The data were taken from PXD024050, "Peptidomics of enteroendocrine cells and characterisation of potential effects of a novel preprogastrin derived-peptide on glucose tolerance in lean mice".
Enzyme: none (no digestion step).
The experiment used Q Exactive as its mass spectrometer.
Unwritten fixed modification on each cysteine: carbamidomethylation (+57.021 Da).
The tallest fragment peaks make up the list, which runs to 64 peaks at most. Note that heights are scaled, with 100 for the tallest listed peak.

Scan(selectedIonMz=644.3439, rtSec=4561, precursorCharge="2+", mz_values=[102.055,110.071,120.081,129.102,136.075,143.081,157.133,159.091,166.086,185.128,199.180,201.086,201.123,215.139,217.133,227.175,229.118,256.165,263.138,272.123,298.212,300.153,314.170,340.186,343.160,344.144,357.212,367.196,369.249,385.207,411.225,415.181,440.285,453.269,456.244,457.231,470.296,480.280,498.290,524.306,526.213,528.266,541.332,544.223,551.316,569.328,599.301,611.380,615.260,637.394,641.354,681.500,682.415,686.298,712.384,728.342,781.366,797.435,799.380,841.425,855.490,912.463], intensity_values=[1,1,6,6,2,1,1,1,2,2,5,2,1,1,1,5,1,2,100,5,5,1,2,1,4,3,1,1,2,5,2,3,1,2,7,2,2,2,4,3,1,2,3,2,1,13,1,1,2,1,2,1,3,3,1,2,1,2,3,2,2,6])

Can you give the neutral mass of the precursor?
Taking the proton mass 1.00728 off the m/z and then multiplying by 2 gives 1286.673 Da.

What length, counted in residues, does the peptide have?
A total of 12 residues.

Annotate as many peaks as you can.
y1 +F at 166.09; y2 +P at 263.14; b2 +LL at 227.18; b3 +A at 298.21; b4 +A at 369.25; b5 +E at 498.29; b6 +A at 569.33; b7 +I at 682.42; b8 +D at 797.44; b9 +D at 912.46; b5-H2O at 480.28; b6-H2O at 551.32; a2 at 199.18; a5 at 470.30; a6 at 541.33; AA internal at 143.08; LA-CO internal at 157.13; LA internal at 185.13; AE internal at 201.09; ID-CO internal at 201.12; ID internal at 229.12; LAA internal at 256.17; AAE internal at 272.12; AID internal at 300.15; EAI internal at 314.17; AAEA internal at 343.16; IDD internal at 344.14; LAAE internal at 385.21; AIDD internal at 415.18; IDDI internal at 457.23; imm E at 102.06; imm F at 120.08

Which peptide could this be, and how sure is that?
LLAAEAIDDIPF
Probability correct: 0.99